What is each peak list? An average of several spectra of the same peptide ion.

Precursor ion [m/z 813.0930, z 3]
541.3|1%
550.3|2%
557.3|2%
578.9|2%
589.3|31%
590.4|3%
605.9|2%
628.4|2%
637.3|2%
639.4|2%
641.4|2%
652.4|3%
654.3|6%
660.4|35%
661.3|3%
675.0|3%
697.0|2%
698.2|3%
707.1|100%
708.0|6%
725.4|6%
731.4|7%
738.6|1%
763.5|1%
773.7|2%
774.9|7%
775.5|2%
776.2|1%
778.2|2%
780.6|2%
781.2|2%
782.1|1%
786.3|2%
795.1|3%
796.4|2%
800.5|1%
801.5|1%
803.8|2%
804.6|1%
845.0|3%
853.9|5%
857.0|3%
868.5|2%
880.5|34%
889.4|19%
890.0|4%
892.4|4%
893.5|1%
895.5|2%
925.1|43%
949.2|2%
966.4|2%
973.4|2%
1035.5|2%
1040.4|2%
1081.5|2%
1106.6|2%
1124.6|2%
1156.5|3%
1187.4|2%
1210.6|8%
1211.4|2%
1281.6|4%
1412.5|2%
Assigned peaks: y(5) at 589.3, y(6) at 660.4, y(7) at 731.4, y(9) at 889.4, y(12) at 1156.5, y(18)²⁺ at 857.0, y(19)²⁺ at 892.4, b(6) at 654.3, b(12) at 1210.6, b(13) at 1281.6, b(16)²⁺ at 774.9, b(18)²⁺ at 853.9, b(20)²⁺ at 925.1, b(18)-H2O²⁺ at 845.0, b(19)-H2O²⁺ at 880.5, y(5) 13C at 590.4, y(6) 13C at 661.3, b(12) 13C at 1211.4
What it could be:
1) LNIAEIAPM[Oxidation]AAVAPAVASAAPSEEK, 0.90
Modified residues: oxidation on M9
Chemical formula: C106H177N27O36S
Monoisotopic mass: 2436.2570 Da
Intensity explained: 53%
Protein: Large ribosomal subunit protein bL12m (mrpl12, Q9USJ9)
Location: 70-94
Protein's organism: Schizosaccharomyces pombe
Residues whose order the peaks leave open: L1-I6, P8-V12, P14-V16, A17-S18, P21-K25

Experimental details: This sample is of Schizosaccharomyces pombe origin. How were the ions fragmented? By CID. Fragment tolerance: 0.5 m/z.